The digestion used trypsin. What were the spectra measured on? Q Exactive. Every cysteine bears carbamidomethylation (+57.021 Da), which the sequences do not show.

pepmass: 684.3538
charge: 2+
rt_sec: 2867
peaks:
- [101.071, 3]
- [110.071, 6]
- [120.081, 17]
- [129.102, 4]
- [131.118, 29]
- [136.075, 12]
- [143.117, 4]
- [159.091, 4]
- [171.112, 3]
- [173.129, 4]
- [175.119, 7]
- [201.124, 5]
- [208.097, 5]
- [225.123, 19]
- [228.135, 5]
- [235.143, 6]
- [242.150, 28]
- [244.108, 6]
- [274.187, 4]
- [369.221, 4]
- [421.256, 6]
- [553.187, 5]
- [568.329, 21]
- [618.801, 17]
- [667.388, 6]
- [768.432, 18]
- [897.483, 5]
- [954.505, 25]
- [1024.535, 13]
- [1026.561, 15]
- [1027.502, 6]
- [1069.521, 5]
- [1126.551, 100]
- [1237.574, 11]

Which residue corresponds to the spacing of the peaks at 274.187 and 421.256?
The difference is 147.069, which corresponds to phenylalanine (F), residue mass 147.068.

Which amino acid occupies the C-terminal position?
Residue: valine (V).

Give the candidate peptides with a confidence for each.
1. LQGDGETVFFRV [99%]

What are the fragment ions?
1126.551 is y10, 242.150 is b2, 954.505 is y8, 568.329 is y4, 225.123 is b2-NH3, 618.801 is y11-H2O^2, 120.081 is Imm-F, 1237.574 is y11-NH3, 421.256 is y3, 667.388 is y5, 201.124 is int. TV, 897.483 is y7, 274.187 is y2, 173.129 is int. TV-CO, 101.071 is Imm-Q